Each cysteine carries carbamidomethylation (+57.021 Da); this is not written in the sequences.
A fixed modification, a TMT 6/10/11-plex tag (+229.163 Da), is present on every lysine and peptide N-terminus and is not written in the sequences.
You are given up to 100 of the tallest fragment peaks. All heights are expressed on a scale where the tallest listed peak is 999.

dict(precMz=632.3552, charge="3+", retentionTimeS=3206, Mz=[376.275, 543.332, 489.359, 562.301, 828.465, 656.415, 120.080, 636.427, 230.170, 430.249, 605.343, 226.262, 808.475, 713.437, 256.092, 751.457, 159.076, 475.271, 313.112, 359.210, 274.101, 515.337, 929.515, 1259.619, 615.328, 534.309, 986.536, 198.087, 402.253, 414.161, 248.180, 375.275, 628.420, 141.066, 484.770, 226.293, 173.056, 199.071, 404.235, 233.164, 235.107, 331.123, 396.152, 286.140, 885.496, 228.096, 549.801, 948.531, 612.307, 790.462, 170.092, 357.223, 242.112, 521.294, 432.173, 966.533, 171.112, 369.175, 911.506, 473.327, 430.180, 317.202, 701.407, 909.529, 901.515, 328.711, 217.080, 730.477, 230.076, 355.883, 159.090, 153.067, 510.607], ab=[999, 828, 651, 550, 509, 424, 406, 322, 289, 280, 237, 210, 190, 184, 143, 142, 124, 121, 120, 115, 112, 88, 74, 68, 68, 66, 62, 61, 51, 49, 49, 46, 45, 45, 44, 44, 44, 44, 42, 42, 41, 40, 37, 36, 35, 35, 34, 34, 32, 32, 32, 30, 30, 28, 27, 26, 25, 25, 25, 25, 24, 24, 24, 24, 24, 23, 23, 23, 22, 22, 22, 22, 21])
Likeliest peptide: EALLGDTGTGDFLK 99%
PTMs: only the fixed ones; Formula: C79[13C]8H141N17[15N]2O27; Monoisotopic mass: 1894.0453 Da; Precursor error: -0.8 ppm; Intensity explained: 73%; From protein: Acetyl-coenzyme A transporter 1 (SLC33A1, O00400); Protein's organism: Homo sapiens; Neutral mass: 1894.044 Da; Stretches of unproven order: none
Fragment matches: immonium F (120.08) | int(TG-H2O) (141.07) | int(TG) (159.08) | int(LG) (171.11) | int(GD) (173.06) | int(DT-H2O) (199.07) | int(DT) (217.08) | tag ion (230.17) | int(GDT-H2O) (256.09) | int(GDT) (274.10) | int(LGD) (286.14) | int(GDTG) (331.12) | b1 (359.21) | y1 (376.28) | a2 (402.25) | b2 (430.25) | y2 (489.36) | a3 (515.34) | b3 (543.33) | a4 (628.42) | y3 (636.43) | b4 (656.42) | b5 (713.44) | y4 (751.46) | y5-H2O (790.46) | y5 (808.48) | b6 (828.47) | a7 (901.52) | y6 (909.53) | b7-H2O (911.51) | b7 (929.52) | y7-H2O (948.53) | y7 (966.53) | b8 (986.54) | b11 (1259.62)

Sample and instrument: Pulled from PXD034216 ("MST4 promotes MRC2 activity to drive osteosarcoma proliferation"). Sample species: Homo sapiens. The sample: strain: SaOS-2; material: osteosarcoma cells; tmt mix: MST4 overexpression and empty vector control, three replicates each. Proteins were digested with trypsin. Acquisition: HCD on Orbitrap Fusion.